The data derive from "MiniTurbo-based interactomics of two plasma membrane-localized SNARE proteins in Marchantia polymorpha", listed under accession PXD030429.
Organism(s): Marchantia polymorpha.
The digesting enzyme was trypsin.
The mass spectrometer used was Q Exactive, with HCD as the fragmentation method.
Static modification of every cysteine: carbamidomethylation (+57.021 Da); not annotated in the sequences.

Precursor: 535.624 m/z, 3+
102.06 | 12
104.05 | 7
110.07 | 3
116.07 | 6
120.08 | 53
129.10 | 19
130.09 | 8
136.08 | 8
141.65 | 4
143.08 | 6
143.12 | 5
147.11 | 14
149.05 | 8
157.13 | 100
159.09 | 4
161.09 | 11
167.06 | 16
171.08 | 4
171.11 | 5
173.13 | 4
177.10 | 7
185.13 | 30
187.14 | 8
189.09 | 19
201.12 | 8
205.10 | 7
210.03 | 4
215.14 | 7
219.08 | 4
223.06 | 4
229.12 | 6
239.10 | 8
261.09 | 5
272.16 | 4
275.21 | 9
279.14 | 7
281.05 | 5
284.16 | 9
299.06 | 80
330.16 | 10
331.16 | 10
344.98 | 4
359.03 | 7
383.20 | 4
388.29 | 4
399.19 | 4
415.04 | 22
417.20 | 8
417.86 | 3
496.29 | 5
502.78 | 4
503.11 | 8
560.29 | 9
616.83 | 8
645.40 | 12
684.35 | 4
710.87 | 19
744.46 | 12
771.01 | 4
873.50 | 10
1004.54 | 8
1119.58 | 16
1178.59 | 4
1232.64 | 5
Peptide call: ALSTLDMEVEQIKK
ID confidence: confident
Modified residues: none
Matched intensity: 44%
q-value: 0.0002
Protein's organism: Marchantia polymorpha
Order taken from the database: A1-L2, E10-Q11
Assigned peaks:
immonium E 102.06
immonium M 104.05
y1-H2O 129.10
y1-NH3 130.09
y1 147.11
a2 157.13
b2 185.13
b3 272.16
y2 275.21
y3 388.29
int. STLD 417.20
y8++ 502.78
y9++ 560.29
y10++ 616.83
y5 645.40
y12++ 710.87
y6 744.46
y7 873.50
y8 1004.54
y9 1119.58
y10 1232.64